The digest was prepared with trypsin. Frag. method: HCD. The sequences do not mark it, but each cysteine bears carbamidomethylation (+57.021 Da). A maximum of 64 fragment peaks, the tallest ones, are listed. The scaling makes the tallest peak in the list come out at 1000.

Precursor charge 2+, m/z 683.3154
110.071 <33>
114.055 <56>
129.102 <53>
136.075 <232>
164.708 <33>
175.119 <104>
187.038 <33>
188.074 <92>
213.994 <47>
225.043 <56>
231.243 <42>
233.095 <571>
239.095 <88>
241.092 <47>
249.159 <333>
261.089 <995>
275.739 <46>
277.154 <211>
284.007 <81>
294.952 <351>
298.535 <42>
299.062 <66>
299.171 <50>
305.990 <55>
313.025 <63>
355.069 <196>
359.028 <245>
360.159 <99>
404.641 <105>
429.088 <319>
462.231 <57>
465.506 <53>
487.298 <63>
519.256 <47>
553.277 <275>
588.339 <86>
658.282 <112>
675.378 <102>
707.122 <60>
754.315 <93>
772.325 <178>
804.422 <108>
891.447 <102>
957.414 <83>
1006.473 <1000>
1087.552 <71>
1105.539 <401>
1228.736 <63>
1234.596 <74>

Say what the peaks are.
{"y1": 175.119, "a2": 233.095, "b2": 261.089, "b3": 360.159, "y4": 487.298, "y10(2+)": 553.277, "y5": 588.339, "y6": 675.378, "y7": 804.422, "y8": 891.447, "y9": 1006.473, "y10-H2O": 1087.552, "y10": 1105.539, "y11": 1234.596}

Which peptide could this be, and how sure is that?
MEVN[Deamidated]SESTALQR
How sure: confident, 99%

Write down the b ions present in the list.
b2 and b3.

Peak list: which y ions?
y1, y4, y5, y6, y7, y8, y9, y10 and y11.

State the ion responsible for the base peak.
m/z 1006.473 is identified as y9, representing the last 9 residues (NSESTALQR), charge 1+.